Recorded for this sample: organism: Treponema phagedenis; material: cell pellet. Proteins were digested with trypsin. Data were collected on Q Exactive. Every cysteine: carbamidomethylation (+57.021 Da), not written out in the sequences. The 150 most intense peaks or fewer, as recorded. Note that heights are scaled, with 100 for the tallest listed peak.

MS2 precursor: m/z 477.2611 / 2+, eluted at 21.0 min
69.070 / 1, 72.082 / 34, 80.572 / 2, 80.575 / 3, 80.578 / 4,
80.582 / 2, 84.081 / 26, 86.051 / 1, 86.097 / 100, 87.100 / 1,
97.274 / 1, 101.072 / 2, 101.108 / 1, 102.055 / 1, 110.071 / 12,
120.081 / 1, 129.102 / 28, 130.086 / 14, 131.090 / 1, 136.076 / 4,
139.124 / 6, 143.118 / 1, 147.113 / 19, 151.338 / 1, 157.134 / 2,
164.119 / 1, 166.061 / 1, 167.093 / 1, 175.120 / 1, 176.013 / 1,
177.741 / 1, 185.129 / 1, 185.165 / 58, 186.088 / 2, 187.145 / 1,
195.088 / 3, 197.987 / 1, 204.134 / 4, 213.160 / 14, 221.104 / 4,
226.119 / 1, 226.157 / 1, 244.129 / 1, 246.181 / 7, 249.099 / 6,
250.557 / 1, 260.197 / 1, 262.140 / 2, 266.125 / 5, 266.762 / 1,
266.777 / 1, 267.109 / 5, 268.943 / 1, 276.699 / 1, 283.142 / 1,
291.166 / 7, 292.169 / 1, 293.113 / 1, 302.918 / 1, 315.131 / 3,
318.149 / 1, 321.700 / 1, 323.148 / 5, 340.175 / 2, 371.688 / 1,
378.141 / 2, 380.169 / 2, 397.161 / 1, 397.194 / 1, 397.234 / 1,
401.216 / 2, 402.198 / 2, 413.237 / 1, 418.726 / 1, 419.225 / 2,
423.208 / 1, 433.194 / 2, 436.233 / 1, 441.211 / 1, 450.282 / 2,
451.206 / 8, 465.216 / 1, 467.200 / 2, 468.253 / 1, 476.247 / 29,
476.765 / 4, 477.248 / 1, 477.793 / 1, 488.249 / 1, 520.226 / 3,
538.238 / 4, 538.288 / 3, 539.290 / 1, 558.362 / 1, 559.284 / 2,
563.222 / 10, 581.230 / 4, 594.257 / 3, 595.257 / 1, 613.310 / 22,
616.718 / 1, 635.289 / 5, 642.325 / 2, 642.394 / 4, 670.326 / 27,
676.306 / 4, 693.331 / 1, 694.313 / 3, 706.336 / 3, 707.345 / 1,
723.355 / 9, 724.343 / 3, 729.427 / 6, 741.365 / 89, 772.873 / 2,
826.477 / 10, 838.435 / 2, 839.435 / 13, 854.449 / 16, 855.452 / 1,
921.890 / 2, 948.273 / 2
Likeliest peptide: VIAGHGQSGK, 99%
Modified residues: none
Calculated monoisotopic mass: 952.5090 Da
Precursor mass error: -1.4 ppm
Intensity explained: 69%
Bond coverage: 8 of 9
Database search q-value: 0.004
Source protein: Elongation factor G (fusA, A0A0B7GUM4)
Location: 12-21
Neutral mass: 952.508 Da
Cleavage: one end was not made by the enzyme
Ions assigned: immonium V 72.08 | immonium K-NH3 84.08 | immonium L/I 86.10 | immonium L/I iso1 87.10 | immonium Q 101.07 | immonium K 101.11 | immonium H 110.07 | y1-H2O 129.10 | y1-NH3 130.09 | y1-NH3 iso1 131.09 | y1 147.11 | internal IA-CO 157.13 | internal GH-CO 167.09 | internal IA 185.13 | a2 185.17 | internal GQ 186.09 | internal GH 195.09 | y2 204.13 | b2 213.16 | internal AGH 266.13 | y3 291.17 | y3 iso1 292.17 | internal HGQ 323.15 | internal GHGQ 380.17 | y4-H2O 401.22 | y4-NH3 402.20 | y9-H2O++ 418.73 | y4 419.23 | precursor-H2O++ 468.25 | y6 613.31 | y7 670.33 | y8-H2O 723.36 | y8-NH3 724.34 | y8 741.37 | y9 854.45 | y9 iso1 855.45